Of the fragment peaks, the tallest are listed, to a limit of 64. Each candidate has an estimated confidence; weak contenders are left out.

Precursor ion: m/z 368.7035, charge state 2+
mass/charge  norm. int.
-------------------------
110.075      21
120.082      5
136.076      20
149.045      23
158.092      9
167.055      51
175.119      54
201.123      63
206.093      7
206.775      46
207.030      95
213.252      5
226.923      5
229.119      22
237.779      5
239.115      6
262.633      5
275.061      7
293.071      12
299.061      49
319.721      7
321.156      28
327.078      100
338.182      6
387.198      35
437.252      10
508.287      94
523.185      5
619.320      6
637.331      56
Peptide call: no confident match

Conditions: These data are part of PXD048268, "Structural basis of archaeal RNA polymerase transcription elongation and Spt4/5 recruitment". The biological source of the sample is Pyrococcus furiosus. Digest: trypsin. Source instrument: Q Exactive HF.